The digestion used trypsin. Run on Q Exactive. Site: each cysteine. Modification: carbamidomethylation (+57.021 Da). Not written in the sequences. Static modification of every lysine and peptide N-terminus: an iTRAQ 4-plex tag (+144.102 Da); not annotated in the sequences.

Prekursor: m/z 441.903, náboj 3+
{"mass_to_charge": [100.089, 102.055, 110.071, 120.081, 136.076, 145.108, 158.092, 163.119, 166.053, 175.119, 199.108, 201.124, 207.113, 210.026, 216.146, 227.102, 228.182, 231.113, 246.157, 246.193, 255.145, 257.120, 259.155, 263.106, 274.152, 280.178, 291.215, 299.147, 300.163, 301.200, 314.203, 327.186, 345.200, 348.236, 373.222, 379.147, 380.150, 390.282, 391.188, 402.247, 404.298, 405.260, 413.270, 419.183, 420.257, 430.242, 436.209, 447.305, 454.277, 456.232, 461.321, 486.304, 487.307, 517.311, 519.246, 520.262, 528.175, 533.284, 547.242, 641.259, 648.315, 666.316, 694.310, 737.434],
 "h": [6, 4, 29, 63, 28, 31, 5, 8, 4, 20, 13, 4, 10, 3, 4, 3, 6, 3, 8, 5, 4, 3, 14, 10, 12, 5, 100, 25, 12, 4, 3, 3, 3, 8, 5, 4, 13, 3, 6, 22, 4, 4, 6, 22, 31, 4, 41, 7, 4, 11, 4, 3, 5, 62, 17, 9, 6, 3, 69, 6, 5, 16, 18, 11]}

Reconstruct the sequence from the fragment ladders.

Precursor (3+) at m/z 441.903: neutral mass 1322.687 Da.

The y ions, taken from the C-terminus, build up from water plus a proton (19.018):
y1 291.215: +272.197 = K(+144.10)
y2 420.257: +129.042 = E
y3 517.311: +97.054 = P
Last y -> MH+ (whole peptide): 806.38 = a gap (residues unknown)

Reading from the N-terminal end, the b series starts at a proton (1.007):
b1 259.155: +258.148 = N with the terminal +144.10
b2 419.183: +160.028 = C(+57.02)
b3 547.242: +128.059 = Q
b4 694.310: +147.068 = F

The complement of y 517.311 lies 113.08 from b 694.310: L/I

The peptide that matches is NCQFLPEK, with a calculated mass of 1322.690 Da. Note that the steps do not separate L from I.

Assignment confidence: secure, 99%
Interpreted peaks:
291.215 y1
420.257 y2
517.311 y3
533.284 y7^2+
259.155 b1
419.183 b2
547.242 b3
694.310 b4
402.247 y2-18
391.188 a2
519.246 a3
666.316 a4
199.108 internal PE-28
227.102 internal PE
102.055 imm(E)
120.081 imm(F)
145.108 cleaved tag